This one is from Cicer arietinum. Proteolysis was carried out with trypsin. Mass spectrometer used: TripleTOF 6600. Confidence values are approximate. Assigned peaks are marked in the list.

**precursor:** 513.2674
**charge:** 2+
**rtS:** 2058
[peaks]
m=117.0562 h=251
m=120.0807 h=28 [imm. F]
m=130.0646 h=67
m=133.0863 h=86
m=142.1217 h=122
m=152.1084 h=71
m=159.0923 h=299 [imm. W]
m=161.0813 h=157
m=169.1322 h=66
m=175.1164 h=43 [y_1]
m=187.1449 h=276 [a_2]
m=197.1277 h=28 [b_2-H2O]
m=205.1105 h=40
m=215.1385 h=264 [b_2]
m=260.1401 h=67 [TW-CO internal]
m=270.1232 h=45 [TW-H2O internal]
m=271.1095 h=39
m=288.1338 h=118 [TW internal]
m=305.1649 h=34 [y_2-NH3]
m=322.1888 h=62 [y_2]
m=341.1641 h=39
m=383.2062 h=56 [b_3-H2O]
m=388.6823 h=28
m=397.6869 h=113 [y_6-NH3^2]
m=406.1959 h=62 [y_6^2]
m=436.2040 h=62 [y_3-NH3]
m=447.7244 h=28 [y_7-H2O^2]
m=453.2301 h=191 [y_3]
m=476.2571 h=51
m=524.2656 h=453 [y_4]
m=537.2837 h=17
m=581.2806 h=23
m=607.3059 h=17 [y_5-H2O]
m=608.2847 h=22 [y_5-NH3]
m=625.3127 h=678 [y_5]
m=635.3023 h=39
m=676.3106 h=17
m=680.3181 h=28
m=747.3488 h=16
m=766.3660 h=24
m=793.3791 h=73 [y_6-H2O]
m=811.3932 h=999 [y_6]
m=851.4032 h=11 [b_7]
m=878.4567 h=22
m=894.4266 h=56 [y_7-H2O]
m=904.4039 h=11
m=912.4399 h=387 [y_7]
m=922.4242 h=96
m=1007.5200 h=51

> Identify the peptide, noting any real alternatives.
LTWTAMFR
P(correct): 0.99

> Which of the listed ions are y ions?
y1, y2, y3, y4, y5, y6 and y7.

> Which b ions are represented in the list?
b2 and b7.